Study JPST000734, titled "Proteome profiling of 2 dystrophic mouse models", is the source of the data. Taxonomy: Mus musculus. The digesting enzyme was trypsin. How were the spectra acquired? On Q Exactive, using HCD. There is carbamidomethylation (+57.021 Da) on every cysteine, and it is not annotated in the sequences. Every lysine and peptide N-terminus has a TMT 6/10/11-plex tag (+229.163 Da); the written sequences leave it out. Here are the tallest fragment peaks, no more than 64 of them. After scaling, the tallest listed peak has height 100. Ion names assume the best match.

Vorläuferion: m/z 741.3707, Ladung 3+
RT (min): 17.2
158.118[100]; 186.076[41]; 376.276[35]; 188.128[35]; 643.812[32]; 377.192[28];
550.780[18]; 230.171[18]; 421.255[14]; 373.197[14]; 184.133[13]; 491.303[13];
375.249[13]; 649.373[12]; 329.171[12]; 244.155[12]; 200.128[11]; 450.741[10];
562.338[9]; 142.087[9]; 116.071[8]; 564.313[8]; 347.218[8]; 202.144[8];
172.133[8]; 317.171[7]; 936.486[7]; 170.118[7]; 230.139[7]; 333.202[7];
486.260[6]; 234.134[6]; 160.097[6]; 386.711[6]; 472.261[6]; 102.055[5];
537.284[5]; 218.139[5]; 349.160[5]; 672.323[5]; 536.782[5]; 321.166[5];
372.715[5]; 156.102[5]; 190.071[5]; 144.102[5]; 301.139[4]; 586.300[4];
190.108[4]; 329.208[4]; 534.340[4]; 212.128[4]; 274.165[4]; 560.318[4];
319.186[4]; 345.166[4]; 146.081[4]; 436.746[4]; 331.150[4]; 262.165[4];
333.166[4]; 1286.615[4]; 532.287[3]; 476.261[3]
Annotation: y1 +K at 376.276 | y2 +D at 491.303 | y3 +A at 562.338 | y4 +S at 649.373 | y7 +GTE at 936.486 | b4²⁺ at 386.711 | b5²⁺ +Q at 450.741 | b6²⁺ +A at 486.260 | b7²⁺ +E at 550.780 | b8²⁺ +A at 586.300 | b9 +D at 1286.615 | b9²⁺ at 643.812 | b10²⁺ +G at 672.323 | imm E at 102.055 | whole tag at 230.171
Suggested sequence: QREEQAEADGTESADK
Confidence in the match: 0.99
Next best: none close
Modified residues: only the fixed ones | Mass error: +1.7 ppm | Intensity explained: 27% | Source protein: Myosin-7B (Myh7b, A2AQP0) | Residues: 371-386 | Organism: Mus musculus